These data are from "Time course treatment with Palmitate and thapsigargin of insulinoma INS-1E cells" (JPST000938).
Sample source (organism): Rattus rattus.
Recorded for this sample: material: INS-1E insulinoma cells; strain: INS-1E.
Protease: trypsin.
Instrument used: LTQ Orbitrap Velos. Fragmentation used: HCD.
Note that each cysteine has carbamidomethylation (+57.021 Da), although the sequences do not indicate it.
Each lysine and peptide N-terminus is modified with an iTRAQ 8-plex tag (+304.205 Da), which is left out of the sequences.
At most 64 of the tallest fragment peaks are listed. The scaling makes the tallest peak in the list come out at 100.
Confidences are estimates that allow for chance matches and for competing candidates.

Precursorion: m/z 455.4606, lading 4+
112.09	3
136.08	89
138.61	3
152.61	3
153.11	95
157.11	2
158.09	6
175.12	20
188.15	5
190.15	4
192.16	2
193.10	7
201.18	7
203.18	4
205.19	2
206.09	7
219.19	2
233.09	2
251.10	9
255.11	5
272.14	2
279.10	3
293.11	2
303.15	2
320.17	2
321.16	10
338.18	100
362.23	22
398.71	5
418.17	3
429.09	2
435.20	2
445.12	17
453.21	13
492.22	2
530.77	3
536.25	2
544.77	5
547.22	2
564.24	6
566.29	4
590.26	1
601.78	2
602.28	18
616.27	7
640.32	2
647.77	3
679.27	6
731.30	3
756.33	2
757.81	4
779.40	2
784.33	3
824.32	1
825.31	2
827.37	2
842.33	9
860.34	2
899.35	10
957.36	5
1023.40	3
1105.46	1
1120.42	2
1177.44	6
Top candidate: GYDRYEDYDYR, very strong
Modified residues: only the fixed ones
Monoisotopic mass: 1817.8163 Da
Precursor error: -1.7 ppm
Intensity explained: 60%
Cleavages seen: 10 of 10
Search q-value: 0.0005
Protein match: Transformer 2 alpha (Tra2a, A0A8J8Y9E0)
Stretches of unproven order: none
Assignments:
338.18  y2
136.08  imm Y
362.23  b1
175.12  y1
602.28  b7 2+
453.21  y3
321.16  y2-NH3
842.33  y6-H2O
251.10  internal YD-CO
616.27  y4
158.09  y1-NH3
564.24  internal DRYE
398.71  b4 2+
544.77  b6 2+
279.10  internal YD
112.09  imm R-NH3
647.77  y9 2+
1023.40  y7
731.30  y5
435.20  y3-H2O
640.32  b3
157.11  y1-H2O
293.11  internal YE
860.34  y6
272.14  internal DR
320.17  y2-H2O
779.40  b4-NH3
590.26  y8 2+